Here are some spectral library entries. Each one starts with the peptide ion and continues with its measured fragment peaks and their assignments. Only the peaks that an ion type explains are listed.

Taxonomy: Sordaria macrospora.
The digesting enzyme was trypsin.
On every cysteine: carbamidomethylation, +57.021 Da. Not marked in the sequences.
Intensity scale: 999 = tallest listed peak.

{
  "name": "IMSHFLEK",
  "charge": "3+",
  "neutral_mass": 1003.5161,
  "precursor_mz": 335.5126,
  "m_z": [84.081, 86.097, 102.055, 104.053, 110.072, 120.081, 129.102, 130.086, 147.113, 191.085, 197.103, 217.137, 219.079, 225.098, 233.163, 257.139, 261.159, 276.156, 285.134, 337.186, 338.126, 356.140, 372.166, 380.703, 389.237, 398.215, 446.221, 485.248, 503.206, 527.261, 536.307, 616.289, 673.370, 760.401],
  "relInt": [160, 999, 30, 209, 139, 40, 175, 143, 184, 53, 17, 71, 16, 144, 30, 16, 34, 53, 61, 76, 33, 69, 130, 58, 65, 19, 42, 45, 48, 37, 195, 20, 70, 112],
  "assignment": ["immonium K-NH3", "immonium L/I", "immonium E", "immonium M", "immonium H", "immonium F", "y(1)-H2O", "y(1)-NH3", "y(1)", "internal MS-CO", "internal SH-CO", "a(2)", "internal MS", "internal SH", "internal FL-CO", "internal HF-CO", "internal FL", "y(2)", "internal HF", "y(5)^2", "internal MSH-H2O", "internal MSH", "internal SHF", "y(6)^2", "y(3)", "internal HFL", "y(7)^2", "internal SHFL", "internal MSHF", "internal HFLE", "y(4)", "b(5)", "y(5)", "y(6)"]
}
Posterior probability: 99%

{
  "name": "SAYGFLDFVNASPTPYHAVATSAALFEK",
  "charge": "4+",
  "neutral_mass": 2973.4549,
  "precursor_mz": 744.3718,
  "m_z": [205.096, 221.092, 235.107, 258.144, 263.103, 276.155, 277.117, 322.139, 368.161, 376.186, 398.181, 423.224, 433.208, 469.218, 498.236, 508.219, 526.226, 536.305, 568.287, 607.347, 621.296, 639.317, 678.383, 736.327, 754.343, 765.415, 803.416, 842.946, 843.432, 866.462, 883.389, 901.412, 937.501, 979.482, 987.998, 1000.468, 1036.570, 1107.603, 1167.561, 1185.560, 1244.664, 1504.773, 1702.885, 1771.886, 1789.907, 1860.925, 1974.988],
  "relInt": [60, 66, 70, 103, 74, 139, 52, 46, 119, 98, 71, 190, 90, 103, 63, 78, 118, 59, 169, 56, 45, 110, 51, 106, 214, 139, 83, 143, 128, 175, 95, 147, 294, 51, 60, 45, 278, 372, 74, 78, 446, 945, 999, 107, 575, 209, 586],
  "assignment": ["internal GF", "internal YG", "internal AY", "y(2)-H2O", "internal DF", "y(2)", "internal FE", "b(3)", "internal YGF", "internal FLD", "internal PYH", "y(3)", "internal GFLD", "internal PYHA", "a(5)", "b(5)-H2O", "b(5)", "y(4)", "y(16)^3", "y(5)", "b(6)-H2O", "b(6)", "y(6)", "b(7)-H2O", "b(7)", "y(7)", "y(15)^2", "y(16)-H2O^2", "y(16)-NH3^2", "y(8)", "b(8)-H2O", "b(8)", "y(9)", "y(19)-NH3^2", "y(19)^2", "b(9)", "y(10)", "y(11)", "b(11)-H2O", "b(11)", "y(12)", "y(14)", "y(16)", "y(17)-H2O", "y(17)", "y(18)", "y(19)"]
}
Posterior probability: 99%

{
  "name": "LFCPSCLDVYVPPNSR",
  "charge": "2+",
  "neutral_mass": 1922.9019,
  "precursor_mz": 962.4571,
  "m_z": [136.075, 233.165, 261.160, 308.106, 345.121, 393.195, 421.191, 458.206, 473.249, 552.285, 553.274, 570.299, 573.232, 669.364, 672.299, 765.298, 832.434, 931.503, 993.411, 1046.528, 1092.470, 1159.614, 1319.633, 1406.652, 1503.724, 1663.752],
  "relInt": [19, 67, 62, 14, 44, 11, 72, 20, 21, 23, 68, 999, 102, 95, 20, 11, 139, 127, 10, 145, 12, 71, 56, 49, 399, 30],
  "assignment": ["immonium Y", "a(2)", "b(2)", "internal FC", "internal CPS", "a(3)", "b(3)", "internal PSCL", "y(4)", "y(5)-H2O", "y(5)-NH3", "y(5)", "internal PSCLD", "y(6)", "internal PSCLDV", "b(6)", "y(7)", "y(8)", "b(8)", "y(9)", "b(9)", "y(10)", "y(11)", "y(12)", "y(13)", "y(14)"]
}
Posterior probability: 99%

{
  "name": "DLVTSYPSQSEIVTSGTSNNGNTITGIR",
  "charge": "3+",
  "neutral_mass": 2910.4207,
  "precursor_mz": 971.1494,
  "m_z": [229.118, 295.141, 313.150, 328.187, 345.225, 411.226, 429.232, 446.274, 498.256, 529.224, 559.353, 642.309, 660.399, 661.311, 679.327, 774.437, 831.466, 945.514, 1059.550, 1146.584, 1247.612, 1287.630, 1304.654, 1373.656, 1391.688, 1474.723, 1475.698, 1492.731, 1574.750, 1591.786],
  "relInt": [814, 131, 115, 380, 301, 52, 210, 480, 257, 350, 173, 400, 173, 353, 47, 49, 506, 297, 244, 419, 191, 82, 749, 155, 337, 92, 223, 999, 278, 512],
  "assignment": ["b(2)", "internal PSQ-H2O", "internal PSQ", "b(3)", "y(3)", "b(4)-H2O", "b(4)", "y(4)", "b(5)-H2O", "internal PSQSE", "y(5)", "internal PSQSEI", "y(6)", "b(6)-H2O", "b(6)", "y(7)", "y(8)", "y(9)", "y(10)", "y(11)", "y(12)", "y(13)-NH3", "y(13)", "y(14)-H2O", "y(14)", "y(15)-H2O", "y(15)-NH3", "y(15)", "y(16)-NH3", "y(16)"]
}
Posterior probability: 99%

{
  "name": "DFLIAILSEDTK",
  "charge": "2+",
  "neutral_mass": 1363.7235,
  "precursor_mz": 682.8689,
  "m_z": [102.055, 120.081, 129.102, 130.086, 147.112, 157.134, 185.128, 199.179, 201.122, 227.176, 235.108, 248.160, 263.102, 298.211, 330.166, 332.107, 345.179, 363.186, 376.186, 445.190, 474.221, 489.268, 492.227, 532.312, 560.309, 561.250, 579.261, 673.392, 674.333, 692.343, 805.429, 858.446, 876.462, 971.526, 989.556, 1102.630],
  "relInt": [14, 177, 50, 16, 40, 17, 68, 92, 20, 62, 622, 160, 999, 125, 15, 27, 17, 107, 585, 26, 27, 90, 91, 30, 165, 32, 426, 24, 24, 408, 367, 79, 932, 30, 456, 112],
  "assignment": ["immonium E", "immonium F", "y(1)-H2O", "y(1)-NH3", "y(1)", "internal IA-CO", "internal IA", "internal LI-CO", "internal LS", "internal LI", "a(2)", "y(2)", "b(2)", "internal LIA", "internal LSE", "internal SED", "y(3)-H2O", "y(3)", "b(3)", "internal LSED", "y(4)-H2O", "b(4)", "y(4)", "a(5)", "b(5)", "y(5)-H2O", "y(5)", "b(6)", "y(6)-H2O", "y(6)", "y(7)", "y(8)-H2O", "y(8)", "y(9)-H2O", "y(9)", "y(10)"]
}
Posterior probability: 99%

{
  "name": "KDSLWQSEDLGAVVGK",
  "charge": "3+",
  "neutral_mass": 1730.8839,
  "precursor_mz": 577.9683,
  "m_z": [129.066, 129.102, 130.086, 147.113, 189.087, 199.072, 201.124, 204.135, 217.083, 228.134, 244.130, 303.202, 315.145, 327.201, 332.108, 357.176, 402.271, 426.233, 444.246, 460.166, 473.307, 530.330, 602.327, 612.317, 630.324, 643.417, 758.441, 827.401, 845.416, 887.482, 974.513, 1089.484],
  "relInt": [60, 330, 147, 217, 47, 150, 73, 485, 70, 228, 202, 423, 147, 58, 136, 176, 147, 90, 323, 74, 158, 999, 80, 74, 390, 290, 693, 67, 74, 143, 464, 634],
  "assignment": ["internal GA", "y(1)-H2O", "y(1)-NH3", "y(1)", "internal SE-CO", "internal SE-H2O", "internal SL", "y(2)", "internal SE", "internal GAV", "b(2)", "y(3)", "internal WQ", "internal GAVV", "internal SED", "internal DLGA", "y(4)", "b(4)-H2O", "b(4)", "internal QSED", "y(5)", "y(6)", "a(5)", "b(5)-H2O", "b(5)", "y(7)", "y(8)", "b(7)-H2O", "b(7)", "y(9)", "y(10)", "b(9)"]
}
Posterior probability: 99%